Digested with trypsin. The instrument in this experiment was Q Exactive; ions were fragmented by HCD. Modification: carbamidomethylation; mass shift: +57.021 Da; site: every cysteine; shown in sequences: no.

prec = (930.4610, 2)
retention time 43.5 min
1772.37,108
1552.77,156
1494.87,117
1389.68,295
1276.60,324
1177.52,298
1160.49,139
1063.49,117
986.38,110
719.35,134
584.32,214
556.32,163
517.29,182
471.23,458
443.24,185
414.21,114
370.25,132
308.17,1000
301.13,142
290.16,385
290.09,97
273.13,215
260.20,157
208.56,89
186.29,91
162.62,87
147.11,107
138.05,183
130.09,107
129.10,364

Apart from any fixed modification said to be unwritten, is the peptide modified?
No, there is none to report.

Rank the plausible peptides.
GLHYLVNNTESDEQLK (0.99)

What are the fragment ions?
[(129.10, "y1-H2O"), (130.09, "y1-NH3"), (147.11, "y1"), (260.20, "y2"), (273.13, "internal-HY-CO"), (290.16, "b3-H2O"), (301.13, "internal-HY"), (308.17, "b3"), (370.25, "y3-H2O"), (414.21, "internal-LHY"), (443.24, "a4"), (471.23, "b4"), (517.29, "y4"), (556.32, "a5"), (584.32, "b5"), (719.35, "y6"), (1063.49, "y9"), (1160.49, "y10-NH3"), (1177.52, "y10"), (1276.60, "y11"), (1389.68, "y12"), (1552.77, "y13")]